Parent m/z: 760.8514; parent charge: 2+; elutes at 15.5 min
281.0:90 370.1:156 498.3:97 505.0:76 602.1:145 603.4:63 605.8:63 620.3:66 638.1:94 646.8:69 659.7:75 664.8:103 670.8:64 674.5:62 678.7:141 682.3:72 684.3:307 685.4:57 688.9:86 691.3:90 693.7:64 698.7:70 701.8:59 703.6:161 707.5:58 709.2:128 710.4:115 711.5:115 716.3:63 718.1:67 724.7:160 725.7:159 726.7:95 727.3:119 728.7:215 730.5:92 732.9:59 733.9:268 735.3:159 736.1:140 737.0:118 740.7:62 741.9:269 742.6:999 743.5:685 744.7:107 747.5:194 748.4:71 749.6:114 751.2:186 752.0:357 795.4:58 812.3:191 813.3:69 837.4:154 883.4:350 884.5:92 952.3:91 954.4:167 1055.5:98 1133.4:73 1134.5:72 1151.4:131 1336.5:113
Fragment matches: 370.1: y3, 498.3: y4, 684.3: y6, 812.3: y7, 883.4: y8, 954.4: y9, 1055.5: y10, 688.9: y13 2+, 638.1: b7, 709.2: b8, 837.4: b9, 952.3: b10, 1151.4: b12, 1336.5: b14, 795.4: y7-NH3, 620.3: b7-H2O, 691.3: b8-H2O, 1133.4: b12-H2O, 752.0: precursor-H2O 2+, 685.4: y6 iso1, 813.3: y7 iso1, 884.5: y8 iso1
Interpretation: GSFSSTAAQDAQGQR[Label:13C(6)15N(4)] (0.99)
Modifications: a heavy SILAC label on R15 | Formula: C54[13C]6H95N17[15N]4O25 | Calculated mass: 1519.6891 Da | Intensity explained: 33% | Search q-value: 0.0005 | Neutral mass: 1519.688 Da

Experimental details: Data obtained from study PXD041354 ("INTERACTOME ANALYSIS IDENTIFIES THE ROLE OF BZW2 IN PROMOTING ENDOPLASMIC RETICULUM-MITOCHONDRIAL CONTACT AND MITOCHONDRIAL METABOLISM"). The sample analysed here came from Homo sapiens. Sample conditions: strain: HEK293; material: cells; genotype: stable BZW2 expression; extract: anti-FLAG immunoprecipitation. Proteolysis was carried out with trypsin. Instrument: Orbitrap Fusion; fragmentation: CID. Fragment m/z values are accurate only to about 0.5.